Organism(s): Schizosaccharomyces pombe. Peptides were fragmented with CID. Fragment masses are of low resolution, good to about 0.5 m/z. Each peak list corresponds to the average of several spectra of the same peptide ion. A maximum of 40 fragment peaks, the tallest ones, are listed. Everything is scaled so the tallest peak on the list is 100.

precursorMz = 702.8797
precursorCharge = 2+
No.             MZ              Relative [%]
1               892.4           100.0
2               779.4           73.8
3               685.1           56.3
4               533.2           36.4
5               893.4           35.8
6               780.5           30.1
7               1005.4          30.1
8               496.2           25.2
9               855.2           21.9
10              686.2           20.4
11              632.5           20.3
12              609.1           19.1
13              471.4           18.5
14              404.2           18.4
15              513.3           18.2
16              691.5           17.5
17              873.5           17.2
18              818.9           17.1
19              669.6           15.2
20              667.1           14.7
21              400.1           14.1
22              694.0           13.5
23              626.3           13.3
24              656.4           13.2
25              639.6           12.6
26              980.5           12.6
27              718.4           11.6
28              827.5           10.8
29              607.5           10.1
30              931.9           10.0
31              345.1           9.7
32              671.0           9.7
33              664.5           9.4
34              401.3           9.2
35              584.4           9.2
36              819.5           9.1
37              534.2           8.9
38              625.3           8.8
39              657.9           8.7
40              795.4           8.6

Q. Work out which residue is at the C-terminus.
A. Lysine [K].

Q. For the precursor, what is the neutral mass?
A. First m/z − 1.00728, then × 2: 1403.745 Da.

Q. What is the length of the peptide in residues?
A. It contains 12 residues.

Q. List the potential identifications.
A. IGNDIIFVEWAK (99%)

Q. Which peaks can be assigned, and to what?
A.
b4: 400.1
y3: 404.2
b5-NH3: 496.2
b5: 513.3
y4: 533.2
y4 13C: 534.2
b6: 626.3
p-H2O²⁺: 694.0
y6: 779.4
y6 13C: 780.5
y7: 892.4
y7 13C: 893.4
y8: 1005.4

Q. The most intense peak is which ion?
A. The peak at m/z 892.4 is y7: the last 7 residues (IFVEWAK), charge 1+.